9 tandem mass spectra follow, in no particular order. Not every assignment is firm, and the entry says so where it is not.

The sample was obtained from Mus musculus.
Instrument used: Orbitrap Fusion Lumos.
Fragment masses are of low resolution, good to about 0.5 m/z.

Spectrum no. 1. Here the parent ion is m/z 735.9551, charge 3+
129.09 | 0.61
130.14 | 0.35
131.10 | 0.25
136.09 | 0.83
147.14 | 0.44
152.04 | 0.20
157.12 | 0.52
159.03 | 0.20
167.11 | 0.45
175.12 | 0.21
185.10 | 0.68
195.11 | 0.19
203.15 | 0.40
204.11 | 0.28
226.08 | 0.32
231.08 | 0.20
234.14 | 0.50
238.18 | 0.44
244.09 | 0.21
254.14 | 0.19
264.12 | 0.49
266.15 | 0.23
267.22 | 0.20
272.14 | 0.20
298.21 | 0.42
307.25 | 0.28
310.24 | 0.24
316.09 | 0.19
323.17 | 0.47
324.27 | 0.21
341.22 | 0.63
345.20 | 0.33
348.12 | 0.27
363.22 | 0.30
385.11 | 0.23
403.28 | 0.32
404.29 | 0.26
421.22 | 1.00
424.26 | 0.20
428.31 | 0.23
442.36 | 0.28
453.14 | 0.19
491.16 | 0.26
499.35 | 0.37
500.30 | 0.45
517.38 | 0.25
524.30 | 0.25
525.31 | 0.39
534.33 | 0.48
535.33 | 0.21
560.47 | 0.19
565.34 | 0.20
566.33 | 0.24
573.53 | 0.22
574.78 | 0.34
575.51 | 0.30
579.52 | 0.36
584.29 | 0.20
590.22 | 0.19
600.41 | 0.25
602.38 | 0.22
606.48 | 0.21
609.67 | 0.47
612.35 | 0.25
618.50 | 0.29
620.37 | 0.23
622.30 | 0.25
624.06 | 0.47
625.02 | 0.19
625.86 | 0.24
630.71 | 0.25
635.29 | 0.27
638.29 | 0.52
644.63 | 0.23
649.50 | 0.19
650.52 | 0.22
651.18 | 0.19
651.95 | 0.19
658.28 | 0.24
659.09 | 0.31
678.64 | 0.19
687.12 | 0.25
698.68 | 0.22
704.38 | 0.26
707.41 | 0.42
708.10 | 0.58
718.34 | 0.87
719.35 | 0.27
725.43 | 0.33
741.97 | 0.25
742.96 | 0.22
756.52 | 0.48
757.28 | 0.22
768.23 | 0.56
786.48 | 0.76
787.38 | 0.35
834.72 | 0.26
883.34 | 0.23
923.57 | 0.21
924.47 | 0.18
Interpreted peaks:
- 147.14: y1 +K
- 234.14: y2 +S
- 363.22: y3 +E
- 500.30: y4 +H
- 725.43: y6 +PK
- 575.51: y9 2+ +QES(+79.97)
- 624.06: y10 2+ +P
- 707.41: y11 2+ +S(+79.97)
- 159.03: b2 +GT
- 923.57: y8-H3PO4 or y15-H2O 2+
Leading candidate: GTPSSS(+79.97)PVS(+79.97)PQES(+79.97)PKHESK
ID confidence: 0.55
Other candidates: GTPSS(+79.97)SPVS(+79.97)PQES(+79.97)PKHESK 0.25; GTPS(+79.97)SSPVS(+79.97)PQES(+79.97)PKHESK 0.10
Protein's organism: Mus musculus

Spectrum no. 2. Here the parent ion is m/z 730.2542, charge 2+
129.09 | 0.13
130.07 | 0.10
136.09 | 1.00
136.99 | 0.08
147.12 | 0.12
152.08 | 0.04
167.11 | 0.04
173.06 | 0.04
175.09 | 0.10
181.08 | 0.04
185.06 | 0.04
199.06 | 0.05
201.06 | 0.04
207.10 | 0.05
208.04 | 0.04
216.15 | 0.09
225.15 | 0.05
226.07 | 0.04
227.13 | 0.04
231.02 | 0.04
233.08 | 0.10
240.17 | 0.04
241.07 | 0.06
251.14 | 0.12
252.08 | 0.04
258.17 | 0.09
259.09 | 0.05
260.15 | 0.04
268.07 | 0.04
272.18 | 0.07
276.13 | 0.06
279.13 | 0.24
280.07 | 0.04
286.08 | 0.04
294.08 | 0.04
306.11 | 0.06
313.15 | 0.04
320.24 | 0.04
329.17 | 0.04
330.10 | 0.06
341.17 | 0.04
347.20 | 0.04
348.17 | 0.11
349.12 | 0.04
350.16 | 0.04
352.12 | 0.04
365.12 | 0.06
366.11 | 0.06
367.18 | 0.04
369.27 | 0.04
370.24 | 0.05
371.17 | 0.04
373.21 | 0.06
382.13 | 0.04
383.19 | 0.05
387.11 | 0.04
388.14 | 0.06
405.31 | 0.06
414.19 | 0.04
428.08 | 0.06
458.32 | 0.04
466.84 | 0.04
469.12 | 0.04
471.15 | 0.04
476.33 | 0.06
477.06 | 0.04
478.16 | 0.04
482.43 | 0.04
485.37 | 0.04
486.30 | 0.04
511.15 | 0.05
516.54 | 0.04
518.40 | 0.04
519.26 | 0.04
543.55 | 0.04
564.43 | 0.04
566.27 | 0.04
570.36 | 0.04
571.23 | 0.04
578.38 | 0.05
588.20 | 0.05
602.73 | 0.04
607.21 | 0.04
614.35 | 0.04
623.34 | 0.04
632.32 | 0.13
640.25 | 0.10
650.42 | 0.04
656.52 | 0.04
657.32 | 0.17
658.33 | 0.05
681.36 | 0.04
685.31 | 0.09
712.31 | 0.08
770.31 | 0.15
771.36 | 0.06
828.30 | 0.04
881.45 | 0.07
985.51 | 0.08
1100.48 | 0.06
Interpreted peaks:
- 147.12: y1 +K
- 276.13: y2 +E
- 405.31: y3 +E
- 519.26: y4 +N
- 279.13: b2 +YD
- 366.11: b3 +S
- 607.21: b5 +QL
- 129.09: y1-H2O
- 258.17: y2-H2O
- 588.20: y5-H3PO4
- 348.17: b3-H2O
- 476.33: b4-H2O
- 251.14: a2
Leading candidate: YDSQLS(+79.97)S(+79.97)NEEK
ID confidence: 0.98
Protein's organism: Mus musculus
Stretches of unproven order: Y1-D2, Q4-L5

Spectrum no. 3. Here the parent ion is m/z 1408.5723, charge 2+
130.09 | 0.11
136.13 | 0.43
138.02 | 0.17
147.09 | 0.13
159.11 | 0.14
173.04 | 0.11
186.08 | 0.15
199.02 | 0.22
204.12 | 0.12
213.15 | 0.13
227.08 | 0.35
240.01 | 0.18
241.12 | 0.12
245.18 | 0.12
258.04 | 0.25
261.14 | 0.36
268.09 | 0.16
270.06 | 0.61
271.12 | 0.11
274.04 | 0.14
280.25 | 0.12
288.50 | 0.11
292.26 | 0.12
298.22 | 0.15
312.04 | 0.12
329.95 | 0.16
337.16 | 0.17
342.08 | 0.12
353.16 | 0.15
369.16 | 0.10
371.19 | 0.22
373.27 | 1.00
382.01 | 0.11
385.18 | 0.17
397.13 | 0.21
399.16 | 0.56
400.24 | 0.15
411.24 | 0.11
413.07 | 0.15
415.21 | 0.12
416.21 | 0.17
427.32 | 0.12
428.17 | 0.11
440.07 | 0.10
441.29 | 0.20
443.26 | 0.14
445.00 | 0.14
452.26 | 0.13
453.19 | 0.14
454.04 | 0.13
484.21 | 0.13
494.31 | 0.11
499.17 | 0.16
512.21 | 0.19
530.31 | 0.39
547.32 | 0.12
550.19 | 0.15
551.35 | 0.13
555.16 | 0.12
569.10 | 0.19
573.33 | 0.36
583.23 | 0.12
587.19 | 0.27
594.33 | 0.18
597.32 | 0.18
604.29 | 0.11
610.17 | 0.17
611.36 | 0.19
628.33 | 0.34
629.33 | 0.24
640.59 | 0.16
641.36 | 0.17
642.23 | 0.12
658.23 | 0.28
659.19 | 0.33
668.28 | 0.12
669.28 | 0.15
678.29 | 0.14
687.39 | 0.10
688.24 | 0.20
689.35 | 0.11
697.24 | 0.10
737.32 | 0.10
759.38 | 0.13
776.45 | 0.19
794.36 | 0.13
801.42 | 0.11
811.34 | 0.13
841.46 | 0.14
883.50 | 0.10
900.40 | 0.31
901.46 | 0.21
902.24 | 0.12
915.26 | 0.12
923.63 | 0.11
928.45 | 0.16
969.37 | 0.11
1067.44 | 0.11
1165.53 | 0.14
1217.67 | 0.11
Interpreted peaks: no ion series assigned
Leading candidate: no confident match

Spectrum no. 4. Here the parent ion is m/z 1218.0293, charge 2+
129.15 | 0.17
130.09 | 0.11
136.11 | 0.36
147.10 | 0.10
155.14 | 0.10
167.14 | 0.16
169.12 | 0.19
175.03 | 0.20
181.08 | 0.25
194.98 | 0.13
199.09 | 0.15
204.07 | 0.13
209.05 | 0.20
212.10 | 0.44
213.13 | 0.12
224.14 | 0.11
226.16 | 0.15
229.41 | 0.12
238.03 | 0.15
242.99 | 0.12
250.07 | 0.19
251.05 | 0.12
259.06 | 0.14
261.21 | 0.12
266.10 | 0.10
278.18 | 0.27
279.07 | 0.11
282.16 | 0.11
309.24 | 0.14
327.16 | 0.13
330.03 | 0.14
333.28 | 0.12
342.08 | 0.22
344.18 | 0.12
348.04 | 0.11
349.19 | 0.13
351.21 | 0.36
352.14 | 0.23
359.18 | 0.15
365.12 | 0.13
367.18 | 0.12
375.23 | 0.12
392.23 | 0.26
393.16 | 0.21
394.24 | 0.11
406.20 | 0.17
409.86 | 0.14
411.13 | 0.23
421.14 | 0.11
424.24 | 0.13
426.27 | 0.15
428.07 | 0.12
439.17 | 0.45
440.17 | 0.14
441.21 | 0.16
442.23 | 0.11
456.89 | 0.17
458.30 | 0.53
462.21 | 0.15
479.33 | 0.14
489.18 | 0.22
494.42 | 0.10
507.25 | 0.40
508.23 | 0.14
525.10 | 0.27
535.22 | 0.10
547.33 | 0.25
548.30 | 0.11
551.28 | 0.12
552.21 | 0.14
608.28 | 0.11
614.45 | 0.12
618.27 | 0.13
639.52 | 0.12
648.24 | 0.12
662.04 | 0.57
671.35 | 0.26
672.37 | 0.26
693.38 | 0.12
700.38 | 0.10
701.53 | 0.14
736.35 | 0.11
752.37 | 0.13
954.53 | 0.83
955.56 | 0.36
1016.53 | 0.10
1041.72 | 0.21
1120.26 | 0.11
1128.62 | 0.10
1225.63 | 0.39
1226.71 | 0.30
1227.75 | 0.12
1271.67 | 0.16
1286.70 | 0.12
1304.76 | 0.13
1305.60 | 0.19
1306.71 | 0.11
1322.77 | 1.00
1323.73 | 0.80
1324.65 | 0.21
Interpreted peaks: no ion series assigned
Leading candidate: not identified

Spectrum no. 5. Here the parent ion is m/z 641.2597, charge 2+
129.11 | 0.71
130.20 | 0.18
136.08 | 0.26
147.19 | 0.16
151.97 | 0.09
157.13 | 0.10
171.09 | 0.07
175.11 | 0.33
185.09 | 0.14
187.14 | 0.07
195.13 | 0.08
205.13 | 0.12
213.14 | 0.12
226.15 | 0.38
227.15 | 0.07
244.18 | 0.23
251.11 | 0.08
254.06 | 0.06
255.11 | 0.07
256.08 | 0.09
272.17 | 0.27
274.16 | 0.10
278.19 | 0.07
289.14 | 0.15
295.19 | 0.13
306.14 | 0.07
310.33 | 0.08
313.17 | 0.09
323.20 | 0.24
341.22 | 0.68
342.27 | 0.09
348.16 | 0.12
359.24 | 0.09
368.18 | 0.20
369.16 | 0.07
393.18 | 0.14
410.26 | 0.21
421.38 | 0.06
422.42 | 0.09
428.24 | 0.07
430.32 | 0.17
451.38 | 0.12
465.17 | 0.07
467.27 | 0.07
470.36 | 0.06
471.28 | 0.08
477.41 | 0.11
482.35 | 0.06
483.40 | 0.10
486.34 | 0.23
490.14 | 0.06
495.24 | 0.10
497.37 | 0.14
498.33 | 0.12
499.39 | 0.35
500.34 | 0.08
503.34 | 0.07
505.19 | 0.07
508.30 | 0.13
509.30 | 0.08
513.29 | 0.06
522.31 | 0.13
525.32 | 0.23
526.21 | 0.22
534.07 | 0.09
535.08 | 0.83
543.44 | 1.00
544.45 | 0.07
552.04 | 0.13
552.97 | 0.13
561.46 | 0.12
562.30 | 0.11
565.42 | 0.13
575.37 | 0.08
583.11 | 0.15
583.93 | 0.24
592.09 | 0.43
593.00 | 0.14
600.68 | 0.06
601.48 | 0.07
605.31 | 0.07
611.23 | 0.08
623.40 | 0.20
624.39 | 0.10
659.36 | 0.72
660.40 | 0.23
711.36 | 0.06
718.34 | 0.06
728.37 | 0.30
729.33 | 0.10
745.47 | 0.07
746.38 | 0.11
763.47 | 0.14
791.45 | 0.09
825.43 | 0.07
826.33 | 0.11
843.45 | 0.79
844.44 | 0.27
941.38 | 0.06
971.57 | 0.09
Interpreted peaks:
- 175.11: y1 +R
- 289.14: y2 +N
- 505.19: y4 +SE
- 659.36: y6 +PG
- 826.33: y7 +S(+79.97)
- 941.38: y8 +D
- 471.28: y8 2+
- 583.93: y10 2+ +PK
- 213.14: b2 +DP
- 341.22: b3 +K
- 623.40: b5 +DS(+79.97)
- 157.13: y1-H2O
- 272.17: y2-NH3
- 728.37: y7-H3PO4
- 843.45: y8-H3PO4
- 971.57: y9-H3PO4
- 195.13: b2-H2O
- 323.20: b3-H2O
- 525.32: b5-H3PO4
- 605.31: b5-H2O
- 185.09: a2
- 313.17: a3
- 428.24: a4
- 535.08: y10-H3PO4 2+ or y9 2+
- 592.09: parent-H3PO4 2+
- 624.39: b5 13C
- 660.40: y6 13C
- 729.33: y7-H3PO4 13C
- 844.44: y8-H3PO4 13C
Leading candidate: DPKDS(+79.97)PGSENR
ID confidence: 0.98
Protein's organism: Mus musculus
Stretches of unproven order: P6-G7, S8-E9

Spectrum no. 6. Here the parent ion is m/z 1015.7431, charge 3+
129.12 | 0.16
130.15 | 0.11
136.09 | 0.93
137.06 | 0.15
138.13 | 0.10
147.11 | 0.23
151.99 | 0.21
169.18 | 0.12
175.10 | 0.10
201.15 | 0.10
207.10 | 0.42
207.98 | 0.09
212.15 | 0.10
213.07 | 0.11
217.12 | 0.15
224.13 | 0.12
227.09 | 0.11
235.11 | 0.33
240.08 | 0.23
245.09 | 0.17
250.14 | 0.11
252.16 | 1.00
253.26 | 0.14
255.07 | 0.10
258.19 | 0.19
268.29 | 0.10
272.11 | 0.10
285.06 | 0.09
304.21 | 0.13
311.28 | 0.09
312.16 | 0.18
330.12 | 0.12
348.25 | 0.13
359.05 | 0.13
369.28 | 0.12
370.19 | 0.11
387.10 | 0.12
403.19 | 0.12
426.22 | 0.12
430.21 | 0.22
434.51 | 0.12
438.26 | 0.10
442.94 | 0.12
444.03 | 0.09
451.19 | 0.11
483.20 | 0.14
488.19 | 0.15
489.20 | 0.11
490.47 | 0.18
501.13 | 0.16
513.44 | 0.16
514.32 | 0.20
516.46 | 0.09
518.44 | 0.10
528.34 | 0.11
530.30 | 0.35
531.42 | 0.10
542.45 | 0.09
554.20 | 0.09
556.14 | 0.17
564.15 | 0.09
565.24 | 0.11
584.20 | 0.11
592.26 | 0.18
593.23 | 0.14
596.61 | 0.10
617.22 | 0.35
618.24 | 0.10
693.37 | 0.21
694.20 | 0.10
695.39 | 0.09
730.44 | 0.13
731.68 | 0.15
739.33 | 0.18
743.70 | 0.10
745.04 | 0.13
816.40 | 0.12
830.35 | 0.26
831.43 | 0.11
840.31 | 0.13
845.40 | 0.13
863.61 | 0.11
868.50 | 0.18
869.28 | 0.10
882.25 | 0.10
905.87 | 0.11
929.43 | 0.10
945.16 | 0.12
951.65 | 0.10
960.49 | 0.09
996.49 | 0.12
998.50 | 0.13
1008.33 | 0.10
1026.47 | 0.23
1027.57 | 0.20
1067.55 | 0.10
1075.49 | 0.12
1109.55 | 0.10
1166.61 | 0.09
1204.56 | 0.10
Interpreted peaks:
- 147.11: y1 +K
- 592.26: y5
- 693.37: y6 +T
- 830.35: y7 +H
- 929.43: y8 +V
- 1026.47: y9 +P
- 617.22: y16 3+
- 252.16: b2 +HN
- 175.10: b3 2+ +P
- 739.33: b6 +FNE
- 996.49: b8 +EQ
- 1067.55: b9 +A
- 129.12: y1-H2O
- 258.19: y2-H2O
- 1109.55: y10-H3PO4
- 235.11: b2-NH3
- 224.13: a2
- 694.20: y6 13C
- 831.43: y7 13C
Leading candidate: HNPFNEEQAETASS(+79.97)DTT(+79.97)PVHTTSQEK
ID confidence: 0.20
Other candidates: HNPFNEEQAETAS(+79.97)SDTT(+79.97)PVHTTSQEK 0.15; HNPFNEEQAETASSDT(+79.97)T(+79.97)PVHTTSQEK 0.15; HNPFNEEQAET(+79.97)ASSDTT(+79.97)PVHTTSQEK 0.10; anything else 0.40

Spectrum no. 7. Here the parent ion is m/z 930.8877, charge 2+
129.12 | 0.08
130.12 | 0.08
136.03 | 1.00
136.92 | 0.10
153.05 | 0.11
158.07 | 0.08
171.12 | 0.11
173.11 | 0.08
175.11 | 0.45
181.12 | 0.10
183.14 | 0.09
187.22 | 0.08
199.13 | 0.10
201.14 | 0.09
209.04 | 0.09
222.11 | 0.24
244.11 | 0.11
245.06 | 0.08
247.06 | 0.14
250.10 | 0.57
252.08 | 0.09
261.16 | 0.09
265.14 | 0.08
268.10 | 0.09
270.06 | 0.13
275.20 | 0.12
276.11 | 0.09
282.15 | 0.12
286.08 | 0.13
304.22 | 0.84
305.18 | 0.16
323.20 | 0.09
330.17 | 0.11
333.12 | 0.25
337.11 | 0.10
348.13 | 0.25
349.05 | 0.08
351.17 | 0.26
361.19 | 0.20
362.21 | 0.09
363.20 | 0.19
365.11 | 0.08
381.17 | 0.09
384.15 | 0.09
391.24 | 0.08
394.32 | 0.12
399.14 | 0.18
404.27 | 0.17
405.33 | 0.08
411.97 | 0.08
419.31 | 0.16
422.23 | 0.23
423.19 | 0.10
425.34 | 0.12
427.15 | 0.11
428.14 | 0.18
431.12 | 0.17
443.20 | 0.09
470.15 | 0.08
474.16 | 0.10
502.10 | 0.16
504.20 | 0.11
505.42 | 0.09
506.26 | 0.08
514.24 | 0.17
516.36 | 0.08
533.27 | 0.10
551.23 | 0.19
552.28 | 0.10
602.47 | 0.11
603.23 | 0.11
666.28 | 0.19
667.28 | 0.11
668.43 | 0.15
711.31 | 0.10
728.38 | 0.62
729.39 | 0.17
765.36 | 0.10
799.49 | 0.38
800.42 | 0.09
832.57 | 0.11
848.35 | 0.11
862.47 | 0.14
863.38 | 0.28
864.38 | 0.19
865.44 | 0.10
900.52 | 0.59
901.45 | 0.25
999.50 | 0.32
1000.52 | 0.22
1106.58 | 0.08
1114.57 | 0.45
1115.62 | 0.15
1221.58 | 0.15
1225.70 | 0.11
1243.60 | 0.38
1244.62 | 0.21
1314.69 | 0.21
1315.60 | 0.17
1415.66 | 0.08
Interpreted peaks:
- 175.11: y1 +R
- 304.22: y2 +E
- 419.31: y3 +D
- 728.38: y6 +PLV
- 799.49: y7 +A
- 900.52: y8 +T
- 999.50: y9 +V
- 1114.57: y10 +D
- 1243.60: y11 +E
- 1314.69: y12 +A
- 1415.66: y13 +T
- 349.05: b2 +S(+79.97)T(+79.97)
- 158.07: y1-NH3
- 348.13: b3-H3PO4
- 428.14: b3-H2O
- 863.38: b8-H3PO4
- 729.39: y6 13C
- 800.42: y7 13C
- 864.38: b8-H3PO4 13C
- 901.45: y8 13C
- 1000.52: y9 13C
- 1115.62: y10 13C
- 1244.62: y11 13C
- 1315.60: y12 13C
Leading candidate: S(+79.97)T(+79.97)PTAEDVTAPLVDER
ID confidence: 0.70
Other candidates: ST(+79.97)PT(+79.97)AEDVTAPLVDER 0.20; S(+79.97)TPT(+79.97)AEDVTAPLVDER 0.05
Protein's organism: Mus musculus

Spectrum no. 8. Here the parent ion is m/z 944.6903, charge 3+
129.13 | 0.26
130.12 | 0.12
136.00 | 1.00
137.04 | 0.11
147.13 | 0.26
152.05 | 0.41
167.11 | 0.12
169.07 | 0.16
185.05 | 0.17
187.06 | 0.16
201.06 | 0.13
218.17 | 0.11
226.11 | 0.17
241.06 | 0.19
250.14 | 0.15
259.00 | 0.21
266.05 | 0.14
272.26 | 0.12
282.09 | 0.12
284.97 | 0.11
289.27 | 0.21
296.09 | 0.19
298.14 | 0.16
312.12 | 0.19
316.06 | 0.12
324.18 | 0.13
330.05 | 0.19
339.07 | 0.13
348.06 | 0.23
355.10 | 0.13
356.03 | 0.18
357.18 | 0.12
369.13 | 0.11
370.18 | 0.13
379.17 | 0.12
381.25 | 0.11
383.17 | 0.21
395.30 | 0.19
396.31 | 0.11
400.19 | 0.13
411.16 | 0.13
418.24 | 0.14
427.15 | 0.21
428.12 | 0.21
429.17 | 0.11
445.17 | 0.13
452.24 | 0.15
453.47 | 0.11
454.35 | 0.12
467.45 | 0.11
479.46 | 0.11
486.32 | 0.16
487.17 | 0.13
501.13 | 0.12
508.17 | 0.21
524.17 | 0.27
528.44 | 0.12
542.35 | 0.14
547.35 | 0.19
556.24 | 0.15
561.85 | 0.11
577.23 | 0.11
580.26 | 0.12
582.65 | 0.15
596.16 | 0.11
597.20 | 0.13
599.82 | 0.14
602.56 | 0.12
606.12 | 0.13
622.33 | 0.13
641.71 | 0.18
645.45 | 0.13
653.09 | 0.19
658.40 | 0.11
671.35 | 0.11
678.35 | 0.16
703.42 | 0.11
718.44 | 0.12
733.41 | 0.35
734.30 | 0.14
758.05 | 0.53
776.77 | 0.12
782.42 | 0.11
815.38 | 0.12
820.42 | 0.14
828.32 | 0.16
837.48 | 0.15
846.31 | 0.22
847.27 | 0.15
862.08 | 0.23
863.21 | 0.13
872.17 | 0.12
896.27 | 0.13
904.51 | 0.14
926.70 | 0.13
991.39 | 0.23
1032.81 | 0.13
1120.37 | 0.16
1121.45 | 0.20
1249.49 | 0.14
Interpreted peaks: no ion series assigned
Leading candidate: none found

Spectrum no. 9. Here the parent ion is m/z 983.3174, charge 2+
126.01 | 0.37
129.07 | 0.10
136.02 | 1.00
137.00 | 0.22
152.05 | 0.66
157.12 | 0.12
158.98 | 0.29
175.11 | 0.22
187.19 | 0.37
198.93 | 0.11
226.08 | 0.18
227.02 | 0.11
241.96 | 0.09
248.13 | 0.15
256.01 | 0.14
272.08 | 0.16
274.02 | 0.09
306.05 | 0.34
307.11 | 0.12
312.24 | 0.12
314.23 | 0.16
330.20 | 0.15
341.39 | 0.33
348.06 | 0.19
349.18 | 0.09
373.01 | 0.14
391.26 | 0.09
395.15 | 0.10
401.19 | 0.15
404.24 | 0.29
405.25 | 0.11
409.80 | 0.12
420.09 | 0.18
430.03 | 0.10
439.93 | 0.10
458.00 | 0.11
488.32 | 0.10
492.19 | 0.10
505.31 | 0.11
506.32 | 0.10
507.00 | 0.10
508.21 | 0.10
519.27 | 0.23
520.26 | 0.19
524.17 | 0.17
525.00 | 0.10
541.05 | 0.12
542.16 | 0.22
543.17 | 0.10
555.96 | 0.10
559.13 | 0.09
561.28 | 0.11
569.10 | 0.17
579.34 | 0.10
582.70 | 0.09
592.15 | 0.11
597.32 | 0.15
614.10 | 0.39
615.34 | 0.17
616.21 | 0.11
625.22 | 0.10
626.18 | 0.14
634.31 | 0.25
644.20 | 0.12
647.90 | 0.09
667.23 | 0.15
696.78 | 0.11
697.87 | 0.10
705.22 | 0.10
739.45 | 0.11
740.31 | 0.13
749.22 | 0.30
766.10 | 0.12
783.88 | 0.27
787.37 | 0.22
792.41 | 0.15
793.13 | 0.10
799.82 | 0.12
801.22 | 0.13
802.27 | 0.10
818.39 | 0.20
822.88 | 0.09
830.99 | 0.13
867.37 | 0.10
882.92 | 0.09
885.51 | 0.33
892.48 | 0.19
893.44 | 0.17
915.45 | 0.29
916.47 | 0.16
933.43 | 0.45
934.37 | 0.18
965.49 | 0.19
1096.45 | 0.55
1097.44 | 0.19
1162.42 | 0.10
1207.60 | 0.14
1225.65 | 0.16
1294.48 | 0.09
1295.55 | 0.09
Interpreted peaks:
- 248.13: y2 +TK
- 404.24: y3 +R
- 519.27: y4 +D
- 634.31: y5 +D
- 749.22: y6 +D
- 187.19: b2 +DA
- 274.02: b3 +S
- 129.07: y1-H2O
- 818.39: y7-H3PO4
- 933.43: y8-H3PO4
- 1096.45: y9-H3PO4
- 256.01: b3-H2O
- 625.22: b6-H2O
- 158.98: a2
- 136.02: imm Y
- 405.25: y3 13C
- 1097.44: y9-H3PO4 13C
Leading candidate: DASSDS(+79.97)EYDS(+79.97)DDDRTK
ID confidence: 0.65
Other candidates: DASS(+79.97)DSEYDS(+79.97)DDDRTK 0.30
Protein's organism: Mus musculus